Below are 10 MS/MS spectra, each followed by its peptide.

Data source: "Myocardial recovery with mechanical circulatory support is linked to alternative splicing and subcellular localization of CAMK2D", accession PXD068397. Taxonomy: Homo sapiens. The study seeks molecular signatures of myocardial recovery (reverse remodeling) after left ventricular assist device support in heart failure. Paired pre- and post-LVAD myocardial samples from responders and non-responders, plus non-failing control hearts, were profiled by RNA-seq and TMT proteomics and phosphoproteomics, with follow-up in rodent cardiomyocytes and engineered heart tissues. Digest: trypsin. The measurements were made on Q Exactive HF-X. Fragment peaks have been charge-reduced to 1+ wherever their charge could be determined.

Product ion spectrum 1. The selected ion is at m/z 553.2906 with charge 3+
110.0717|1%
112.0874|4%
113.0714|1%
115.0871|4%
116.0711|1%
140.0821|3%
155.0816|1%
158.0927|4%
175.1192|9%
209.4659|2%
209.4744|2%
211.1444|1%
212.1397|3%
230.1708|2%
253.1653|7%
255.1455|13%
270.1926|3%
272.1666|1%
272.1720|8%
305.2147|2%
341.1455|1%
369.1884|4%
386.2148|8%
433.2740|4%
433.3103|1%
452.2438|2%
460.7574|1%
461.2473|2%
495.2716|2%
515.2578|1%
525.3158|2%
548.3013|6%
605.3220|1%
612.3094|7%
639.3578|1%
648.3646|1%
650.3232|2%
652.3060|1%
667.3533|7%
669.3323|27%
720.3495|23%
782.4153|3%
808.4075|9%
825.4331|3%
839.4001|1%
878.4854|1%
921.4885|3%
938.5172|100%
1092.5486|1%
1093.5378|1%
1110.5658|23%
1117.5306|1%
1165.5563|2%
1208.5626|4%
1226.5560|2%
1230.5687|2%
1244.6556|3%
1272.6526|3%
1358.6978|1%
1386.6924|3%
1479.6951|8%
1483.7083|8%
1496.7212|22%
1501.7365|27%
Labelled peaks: 175.1192 = y_1; 272.1720 = y_2; 386.2148 = y_3; 515.2578 = y_4; 612.3094 = y_5; 669.3323 = y_6; 825.4331 = y_7; 938.5172 = y_8; 1110.5658 = y_10; 433.2740 = b_1; 548.3013 = b_2; 605.3220 = b_3; 720.3495 = b_4; 495.2716 = b_6++; 1272.6526 = b_9; 1386.6924 = b_10; 158.0927 = y_1-NH3; 255.1455 = y_2-NH3; 369.1884 = y_3-NH3; 652.3060 = y_6-NH3; 808.4075 = y_7-NH3; 921.4885 = y_8-NH3; 460.7574 = y_8-H2O++; 461.2473 = y_8-NH3++; 1092.5486 = y_10-H2O; 1093.5378 = y_10-NH3; 1208.5626 = y_11-NH3; 1244.6556 = a_9; 1358.6978 = a_10; 155.0816 = int GP; 270.1926 = int LR; 341.1455 = int PEN; 112.0874 = immonium R-NH3; 305.2147 = tag ion
Candidate sequences:
1. (tmtpro)-QDGDLRGPENPR | 0.99
Mods: a TMTpro tag on the N-terminus
Theoretical neutral mass: 1656.8504 Da

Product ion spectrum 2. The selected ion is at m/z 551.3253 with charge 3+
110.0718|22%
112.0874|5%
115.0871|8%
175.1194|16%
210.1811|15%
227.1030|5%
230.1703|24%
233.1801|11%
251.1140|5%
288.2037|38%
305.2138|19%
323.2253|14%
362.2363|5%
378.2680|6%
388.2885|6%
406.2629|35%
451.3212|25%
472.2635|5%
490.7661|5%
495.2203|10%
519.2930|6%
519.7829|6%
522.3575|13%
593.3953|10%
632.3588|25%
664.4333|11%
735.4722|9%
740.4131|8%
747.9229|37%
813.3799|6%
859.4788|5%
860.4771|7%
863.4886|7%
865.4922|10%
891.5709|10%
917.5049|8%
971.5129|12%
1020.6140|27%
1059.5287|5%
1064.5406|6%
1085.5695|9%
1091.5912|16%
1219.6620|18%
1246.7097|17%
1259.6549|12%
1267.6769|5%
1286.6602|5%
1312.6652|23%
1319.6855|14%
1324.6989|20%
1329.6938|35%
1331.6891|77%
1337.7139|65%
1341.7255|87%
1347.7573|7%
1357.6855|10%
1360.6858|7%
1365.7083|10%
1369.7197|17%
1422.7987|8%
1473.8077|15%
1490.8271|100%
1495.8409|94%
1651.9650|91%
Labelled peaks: 451.3212 = y_1; 522.3575 = y_2; 593.3953 = y_3; 664.4333 = y_4; 735.4722 = y_5; 891.5709 = y_6; 1020.6140 = y_7; 1246.7097 = y_9; 406.2629 = b_1; 632.3588 = b_3; 917.5049 = b_5; 971.5129 = b_6-NH3; 378.2680 = a_1; 1651.9650 = prec; 112.0874 = immonium R-NH3; 305.2138 = tag ion
Candidate sequences:
1. (tmtpro)-TPEERAAAAK(tmtpro) | 0.99
Mods: a TMTpro tag on the N-terminus and a TMTpro tag on K10
Theoretical neutral mass: 1650.9550 Da

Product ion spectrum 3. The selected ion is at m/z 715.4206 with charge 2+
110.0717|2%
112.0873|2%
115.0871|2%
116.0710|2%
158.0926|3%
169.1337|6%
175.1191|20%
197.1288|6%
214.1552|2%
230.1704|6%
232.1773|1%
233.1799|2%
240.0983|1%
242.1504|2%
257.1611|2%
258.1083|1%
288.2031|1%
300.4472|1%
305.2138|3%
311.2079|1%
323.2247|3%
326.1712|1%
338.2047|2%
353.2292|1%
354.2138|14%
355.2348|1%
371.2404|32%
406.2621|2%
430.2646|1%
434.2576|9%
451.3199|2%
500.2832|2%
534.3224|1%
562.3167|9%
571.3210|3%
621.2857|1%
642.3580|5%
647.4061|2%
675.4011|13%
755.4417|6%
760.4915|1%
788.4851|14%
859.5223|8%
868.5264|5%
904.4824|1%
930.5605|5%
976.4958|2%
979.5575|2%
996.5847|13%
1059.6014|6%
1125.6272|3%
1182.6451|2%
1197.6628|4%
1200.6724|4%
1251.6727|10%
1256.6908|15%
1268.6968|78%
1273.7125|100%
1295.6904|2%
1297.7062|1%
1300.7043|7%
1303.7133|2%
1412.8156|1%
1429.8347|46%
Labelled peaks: 175.1191 = y_1; 371.2404 = y_3; 500.2832 = y_4; 571.3210 = y_5; 642.3580 = y_6; 755.4417 = y_7; 868.5264 = y_8; 996.5847 = y_9; 434.2576 = b_1; 562.3167 = b_2; 675.4011 = b_3; 788.4851 = b_4; 859.5223 = b_5; 930.5605 = b_6; 1059.6014 = b_7; 158.0926 = y_1-NH3; 257.1611 = y_2-NH3; 353.2292 = y_3-H2O; 354.2138 = y_3-NH3; 979.5575 = y_9-NH3; 406.2621 = a_1; 534.3224 = a_2; 647.4061 = a_3; 760.4915 = a_4; 1429.8347 = prec; 326.1712 = int EPV; 355.2348 = int QLL; 112.0873 = immonium R-NH3; 305.2138 = tag ion
Candidate sequences:
1. (tmtpro)-EQLLAAEPVR | 0.99
Mods: a TMTpro tag on the N-terminus
Theoretical neutral mass: 1428.8261 Da

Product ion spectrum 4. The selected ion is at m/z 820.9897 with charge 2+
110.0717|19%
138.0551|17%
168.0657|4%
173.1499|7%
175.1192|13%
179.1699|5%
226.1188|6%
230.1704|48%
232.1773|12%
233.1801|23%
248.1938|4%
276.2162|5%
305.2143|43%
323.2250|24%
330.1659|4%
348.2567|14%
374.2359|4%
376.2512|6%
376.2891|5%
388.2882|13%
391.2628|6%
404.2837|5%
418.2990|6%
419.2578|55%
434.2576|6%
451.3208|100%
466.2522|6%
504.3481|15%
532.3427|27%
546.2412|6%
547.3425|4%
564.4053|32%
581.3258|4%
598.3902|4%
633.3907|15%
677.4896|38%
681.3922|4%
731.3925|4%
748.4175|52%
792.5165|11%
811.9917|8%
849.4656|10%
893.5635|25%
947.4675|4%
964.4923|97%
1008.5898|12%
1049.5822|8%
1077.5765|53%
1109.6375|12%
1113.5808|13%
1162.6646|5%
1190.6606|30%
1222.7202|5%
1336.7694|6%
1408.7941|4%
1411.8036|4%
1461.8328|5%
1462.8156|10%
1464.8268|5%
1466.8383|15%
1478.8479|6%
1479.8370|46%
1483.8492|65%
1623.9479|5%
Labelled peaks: 451.3208 = y_1; 564.4053 = y_2; 677.4896 = y_3; 792.5165 = y_4; 893.5635 = y_5; 1008.5898 = y_6; 1109.6375 = y_7; 1222.7202 = y_8; 419.2578 = b_1; 532.3427 = b_2; 633.3907 = b_3; 748.4175 = b_4; 849.4656 = b_5; 964.4923 = b_6; 1077.5765 = b_7; 1190.6606 = b_8; 731.3925 = b_4-NH3; 947.4675 = b_6-NH3; 391.2628 = a_1; 504.3481 = a_2; 1049.5822 = a_7; 1162.6646 = a_8; 811.9917 = prec-H2O++; 330.1659 = int LTD; 305.2143 = tag ion
Candidate sequences:
1. (tmtpro)-NLTDTDLIK(tmtpro) | 0.99
Mods: a TMTpro tag on the N-terminus and a TMTpro tag on K9
Theoretical neutral mass: 1639.9642 Da

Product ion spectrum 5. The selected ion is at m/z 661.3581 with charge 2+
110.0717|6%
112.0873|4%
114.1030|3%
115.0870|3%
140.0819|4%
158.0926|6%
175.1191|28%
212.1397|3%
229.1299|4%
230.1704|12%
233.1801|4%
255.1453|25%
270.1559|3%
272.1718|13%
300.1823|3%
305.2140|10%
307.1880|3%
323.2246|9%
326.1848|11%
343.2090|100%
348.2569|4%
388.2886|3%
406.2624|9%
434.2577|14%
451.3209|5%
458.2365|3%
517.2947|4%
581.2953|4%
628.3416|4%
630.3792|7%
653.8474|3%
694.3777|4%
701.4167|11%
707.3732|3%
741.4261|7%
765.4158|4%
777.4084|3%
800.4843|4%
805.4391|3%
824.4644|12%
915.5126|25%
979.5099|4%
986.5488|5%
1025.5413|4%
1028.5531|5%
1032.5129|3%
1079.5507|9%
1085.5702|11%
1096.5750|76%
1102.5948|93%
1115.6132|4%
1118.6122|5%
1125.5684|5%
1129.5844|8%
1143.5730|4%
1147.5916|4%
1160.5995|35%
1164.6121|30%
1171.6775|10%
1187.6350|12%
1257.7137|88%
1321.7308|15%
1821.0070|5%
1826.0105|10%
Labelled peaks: 175.1191 = y_1; 272.1718 = y_2; 343.2090 = y_3; 458.2365 = y_4; 628.3416 = y_6; 741.4261 = y_7; 434.2577 = b_1; 581.2953 = b_2; 694.3777 = b_3; 765.4158 = b_4; 979.5099 = b_6; 1147.5916 = b_8; 158.0926 = y_1-NH3; 255.1453 = y_2-NH3; 326.1848 = y_3-NH3; 824.4644 = y_8-CH4SO; 517.2947 = b_2-CH4SO; 630.3792 = b_3-CH4SO; 701.4167 = b_4-CH4SO; 800.4843 = b_5-CH4SO; 915.5126 = b_6-CH4SO; 986.5488 = b_7-CH4SO; 1129.5844 = b_8-H2O; 406.2624 = a_1; 112.0873 = immonium R-NH3; 305.2140 = tag ion
Candidate sequences:
1. (tmtpro)-EM(ox)LAVDAPR | 0.99
Mods: a TMTpro tag on the N-terminus and oxidation on M2
Theoretical neutral mass: 1320.7032 Da

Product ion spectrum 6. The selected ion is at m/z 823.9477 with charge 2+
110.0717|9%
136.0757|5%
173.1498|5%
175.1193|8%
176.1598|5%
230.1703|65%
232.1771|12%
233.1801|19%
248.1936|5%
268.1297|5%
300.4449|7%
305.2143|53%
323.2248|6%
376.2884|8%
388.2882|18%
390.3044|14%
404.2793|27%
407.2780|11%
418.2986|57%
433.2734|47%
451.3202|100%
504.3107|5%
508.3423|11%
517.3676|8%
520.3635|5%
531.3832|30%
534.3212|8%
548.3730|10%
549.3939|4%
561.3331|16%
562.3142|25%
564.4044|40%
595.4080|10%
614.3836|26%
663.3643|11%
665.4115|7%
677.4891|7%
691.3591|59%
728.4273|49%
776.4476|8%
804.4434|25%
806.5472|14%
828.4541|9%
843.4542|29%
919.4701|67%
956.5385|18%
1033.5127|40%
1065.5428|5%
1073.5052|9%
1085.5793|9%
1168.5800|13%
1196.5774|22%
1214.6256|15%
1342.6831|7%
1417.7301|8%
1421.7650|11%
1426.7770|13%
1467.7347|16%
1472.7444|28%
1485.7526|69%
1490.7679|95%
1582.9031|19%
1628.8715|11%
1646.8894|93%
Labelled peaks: 451.3202 = y_1; 614.3836 = y_2; 728.4273 = y_3; 843.4542 = y_4; 956.5385 = y_5; 1085.5793 = y_6; 1214.6256 = y_7; 433.2734 = b_1; 562.3142 = b_2; 691.3591 = b_3; 804.4434 = b_4; 919.4701 = b_5; 1033.5127 = b_6; 1196.5774 = b_7; 534.3212 = a_2; 663.3643 = a_3; 776.4476 = a_4; 1168.5800 = a_7; 1646.8894 = prec; 136.0757 = immonium Y; 305.2143 = tag ion
Candidate sequences:
1. (tmtpro)-QEEIDNYK(tmtpro) | 0.99
Mods: a TMTpro tag on the N-terminus and a TMTpro tag on K8
Theoretical neutral mass: 1645.8808 Da

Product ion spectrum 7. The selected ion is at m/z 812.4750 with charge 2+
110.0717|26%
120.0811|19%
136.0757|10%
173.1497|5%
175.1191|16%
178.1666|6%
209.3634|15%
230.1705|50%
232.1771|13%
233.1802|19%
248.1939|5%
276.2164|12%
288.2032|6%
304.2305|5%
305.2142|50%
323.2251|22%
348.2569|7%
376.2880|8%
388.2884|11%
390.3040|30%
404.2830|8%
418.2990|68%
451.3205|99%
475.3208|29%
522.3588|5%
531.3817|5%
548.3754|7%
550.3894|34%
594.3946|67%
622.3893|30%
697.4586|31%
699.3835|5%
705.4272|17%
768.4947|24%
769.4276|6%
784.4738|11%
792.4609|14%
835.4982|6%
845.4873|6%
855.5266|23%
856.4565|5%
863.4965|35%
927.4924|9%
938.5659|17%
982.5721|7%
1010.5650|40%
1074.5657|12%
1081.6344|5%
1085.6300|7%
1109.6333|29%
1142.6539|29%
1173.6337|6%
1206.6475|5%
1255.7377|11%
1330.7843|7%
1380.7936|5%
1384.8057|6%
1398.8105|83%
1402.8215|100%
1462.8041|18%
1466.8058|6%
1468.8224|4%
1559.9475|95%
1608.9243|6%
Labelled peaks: 451.3205 = y_1; 550.3894 = y_2; 697.4586 = y_3; 768.4947 = y_4; 855.5266 = y_5; 1206.6475 = y_8; 418.2990 = b_1; 475.3208 = b_2; 622.3893 = b_3; 769.4276 = b_4; 856.4565 = b_5; 927.4924 = b_6; 1074.5657 = b_7; 1173.6337 = b_8; 938.5659 = y_6-CH4SO; 1085.6300 = y_7-CH4SO; 1142.6539 = y_8-CH4SO; 705.4272 = b_4-CH4SO; 792.4609 = b_5-CH4SO; 863.4965 = b_6-CH4SO; 1010.5650 = b_7-CH4SO; 1109.6333 = b_8-CH4SO; 390.3040 = a_1; 594.3946 = a_3; 120.0811 = immonium F; 305.2142 = tag ion
Candidate sequences:
1. (tmtpro)-LGFM(ox)SAFVK(tmtpro) | 0.99
Mods: a TMTpro tag on the N-terminus, oxidation on M4 and a TMTpro tag on K9
Theoretical neutral mass: 1622.9351 Da

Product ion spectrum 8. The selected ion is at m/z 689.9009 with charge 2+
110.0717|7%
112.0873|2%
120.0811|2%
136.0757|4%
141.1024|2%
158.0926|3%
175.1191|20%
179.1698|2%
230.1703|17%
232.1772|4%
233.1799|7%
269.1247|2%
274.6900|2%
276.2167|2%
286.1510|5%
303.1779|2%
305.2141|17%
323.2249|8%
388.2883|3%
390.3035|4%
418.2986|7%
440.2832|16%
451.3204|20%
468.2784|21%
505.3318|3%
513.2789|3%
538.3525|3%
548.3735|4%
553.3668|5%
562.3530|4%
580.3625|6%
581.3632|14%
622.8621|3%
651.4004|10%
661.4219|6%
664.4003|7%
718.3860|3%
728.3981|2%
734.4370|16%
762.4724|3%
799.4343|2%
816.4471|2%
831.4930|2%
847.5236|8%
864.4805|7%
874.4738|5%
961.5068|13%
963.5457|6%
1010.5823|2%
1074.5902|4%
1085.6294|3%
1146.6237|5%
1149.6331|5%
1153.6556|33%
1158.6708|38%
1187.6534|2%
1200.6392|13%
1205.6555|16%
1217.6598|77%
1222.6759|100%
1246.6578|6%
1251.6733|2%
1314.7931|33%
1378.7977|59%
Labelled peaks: 175.1191 = y_1; 303.1779 = y_2; 718.3860 = y_6; 874.4738 = y_8; 961.5068 = y_9; 418.2986 = b_1; 505.3318 = b_2; 562.3530 = b_3; 661.4219 = b_4; 762.4724 = b_5; 963.5457 = b_7; 158.0926 = y_1-NH3; 286.1510 = y_2-NH3; 513.2789 = y_4-NH3; 831.4930 = b_6-H2O; 1187.6534 = b_9-NH3; 390.3035 = a_1; 1378.7977 = prec; 112.0873 = immonium R-NH3; 305.2141 = tag ion
Candidate sequences:
1. (tmtpro)-LSGVTSNIQR | 0.90
Mods: a TMTpro tag on the N-terminus
Theoretical neutral mass: 1377.7901 Da

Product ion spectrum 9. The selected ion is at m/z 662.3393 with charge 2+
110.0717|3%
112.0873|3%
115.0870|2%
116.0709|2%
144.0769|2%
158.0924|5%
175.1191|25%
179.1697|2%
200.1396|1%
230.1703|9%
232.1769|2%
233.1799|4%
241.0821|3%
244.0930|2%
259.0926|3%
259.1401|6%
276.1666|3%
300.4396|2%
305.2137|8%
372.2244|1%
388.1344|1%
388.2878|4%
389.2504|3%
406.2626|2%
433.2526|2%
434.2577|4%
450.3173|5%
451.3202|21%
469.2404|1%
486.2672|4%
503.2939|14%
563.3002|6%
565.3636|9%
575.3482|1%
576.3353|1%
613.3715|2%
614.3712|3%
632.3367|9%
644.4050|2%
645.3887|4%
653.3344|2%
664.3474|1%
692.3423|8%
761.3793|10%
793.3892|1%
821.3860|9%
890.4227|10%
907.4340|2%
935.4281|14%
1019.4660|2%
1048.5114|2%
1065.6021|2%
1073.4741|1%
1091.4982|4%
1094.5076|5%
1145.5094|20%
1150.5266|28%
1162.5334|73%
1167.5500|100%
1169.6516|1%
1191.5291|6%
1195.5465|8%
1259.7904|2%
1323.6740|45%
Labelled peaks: 175.1191 = y_1; 276.1666 = y_2; 389.2504 = y_3; 503.2939 = y_4; 632.3367 = y_5; 761.3793 = y_6; 890.4227 = y_7; 434.2577 = b_1; 563.3002 = b_2; 692.3423 = b_3; 821.3860 = b_4; 935.4281 = b_5; 1048.5114 = b_6; 158.0924 = y_1-NH3; 259.1401 = y_2-NH3; 372.2244 = y_3-NH3; 486.2672 = y_4-NH3; 406.2626 = a_1; 664.3474 = a_3; 793.3892 = a_4; 907.4340 = a_5; 653.3344 = prec-H2O++; 1323.6740 = prec; 388.1344 = int EEE; 112.0873 = immonium R-NH3; 305.2137 = tag ion
Candidate sequences:
1. (tmtpro)-EEEENLTR | 0.99
Mods: a TMTpro tag on the N-terminus
Theoretical neutral mass: 1322.6639 Da

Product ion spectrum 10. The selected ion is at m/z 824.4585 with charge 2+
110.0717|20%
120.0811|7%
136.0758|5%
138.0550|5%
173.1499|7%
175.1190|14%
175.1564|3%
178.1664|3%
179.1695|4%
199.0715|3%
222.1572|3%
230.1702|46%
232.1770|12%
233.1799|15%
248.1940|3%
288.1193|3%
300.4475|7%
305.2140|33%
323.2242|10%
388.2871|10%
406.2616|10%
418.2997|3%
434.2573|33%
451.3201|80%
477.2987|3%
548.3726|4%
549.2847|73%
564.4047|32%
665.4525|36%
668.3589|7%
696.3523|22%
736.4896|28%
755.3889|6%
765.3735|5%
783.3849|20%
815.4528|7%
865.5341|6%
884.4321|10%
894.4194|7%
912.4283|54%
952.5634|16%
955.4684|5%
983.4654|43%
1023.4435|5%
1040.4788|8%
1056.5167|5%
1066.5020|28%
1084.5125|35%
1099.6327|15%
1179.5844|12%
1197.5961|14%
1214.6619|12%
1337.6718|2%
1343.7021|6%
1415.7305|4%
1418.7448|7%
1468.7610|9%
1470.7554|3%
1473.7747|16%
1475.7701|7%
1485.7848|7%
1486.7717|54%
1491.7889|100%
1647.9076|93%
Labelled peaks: 451.3201 = y_1; 564.4047 = y_2; 665.4525 = y_3; 736.4896 = y_4; 865.5341 = y_5; 952.5634 = y_6; 1099.6327 = y_7; 1214.6619 = y_8; 434.2573 = b_1; 549.2847 = b_2; 696.3523 = b_3; 783.3849 = b_4; 912.4283 = b_5; 983.4654 = b_6; 1084.5125 = b_7; 1197.5961 = b_8; 765.3735 = b_4-H2O; 894.4194 = b_5-H2O; 1066.5020 = b_7-H2O; 1179.5844 = b_8-H2O; 406.2616 = a_1; 668.3589 = a_3; 755.3889 = a_4; 884.4321 = a_5; 955.4684 = a_6; 1056.5167 = a_7; 815.4528 = prec-H2O++; 1647.9076 = prec; 288.1193 = int SEA; 120.0811 = immonium F; 305.2140 = tag ion
Candidate sequences:
1. (tmtpro)-EDFSEATLK(tmtpro) | 0.99
Mods: a TMTpro tag on the N-terminus and a TMTpro tag on K9
Theoretical neutral mass: 1646.9012 Da